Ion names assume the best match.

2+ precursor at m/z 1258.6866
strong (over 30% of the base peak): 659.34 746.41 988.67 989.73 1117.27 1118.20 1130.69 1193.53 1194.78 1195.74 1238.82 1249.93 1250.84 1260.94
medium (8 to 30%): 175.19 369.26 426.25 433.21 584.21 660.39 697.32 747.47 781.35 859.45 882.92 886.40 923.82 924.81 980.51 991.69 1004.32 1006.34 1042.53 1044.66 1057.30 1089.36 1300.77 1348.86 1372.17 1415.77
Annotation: y(4) 433.21; y(6) +PE 659.34; y(7) +S 746.41; y(8) +L 859.45; y(9) +E 988.67; b(3) +IRV 369.26; b(9) 1044.66; b(12) +GAK 1300.77; b(19)++ 1042.53; y(13) or b(13) 1415.77; parent-H2O++ 1249.93; y(6) 13C 660.39; y(7) 13C 747.47
Peptide candidates: {"IRVIAQTVYGAKDIELSPEAQSK": "90%"}
Modified residues: none
Explained intensity: 35%
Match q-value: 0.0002
Protein: Monofunctional C1-tetrahydrofolate synthase, mitochondrial (Mthfd1l, Q3V3R1)
Residues: 868-890
Measured neutral mass: 2515.359 Da
Order not fixed by the main ion series: I1-V3, I4-Y9, G10-K12, D13-I14, P18-E19, A20-K23

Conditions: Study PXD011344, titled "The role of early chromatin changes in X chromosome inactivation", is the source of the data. In terms of species, the sample is from Mus musculus. Experimental condition: strain: TX1072 female embryonic stem cell line or derived clone; material: embryonic stem cell nuclear extract; extract: anti-FLAG immunoprecipitation, on-bead digest. Digestion of the proteins employed trypsin. Fragment spectra were generated by HCD and measured on Orbitrap Fusion. Fragment masses are of low resolution, good to about 0.5 m/z.